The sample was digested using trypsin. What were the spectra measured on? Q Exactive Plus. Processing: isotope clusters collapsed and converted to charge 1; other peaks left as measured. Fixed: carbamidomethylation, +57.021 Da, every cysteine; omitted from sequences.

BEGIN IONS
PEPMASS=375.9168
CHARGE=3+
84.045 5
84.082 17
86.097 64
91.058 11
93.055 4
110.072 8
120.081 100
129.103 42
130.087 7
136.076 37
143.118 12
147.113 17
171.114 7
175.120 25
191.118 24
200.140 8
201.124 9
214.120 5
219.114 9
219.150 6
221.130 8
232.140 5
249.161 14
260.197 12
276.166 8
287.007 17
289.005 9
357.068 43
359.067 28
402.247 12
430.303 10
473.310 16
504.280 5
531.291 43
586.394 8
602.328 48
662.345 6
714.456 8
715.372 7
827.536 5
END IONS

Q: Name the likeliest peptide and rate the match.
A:
1. VAKLAGGVAVIK (confidence 99%)

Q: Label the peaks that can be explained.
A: 147.113 y1, 260.197 y2, 430.303 y4, 586.394 y6, 714.456 y8, 827.536 y9, 171.114 b2, 129.103 y1-18, 130.087 y1-17, 143.118 a2, 214.120 int. GGV, 84.082 imm. K-17, 86.097 imm. L/I

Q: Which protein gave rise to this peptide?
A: Chaperonin GroEL (groL, A0A3R9B5F7), residues 369 to 380; number of other genes with the same peptide: 2.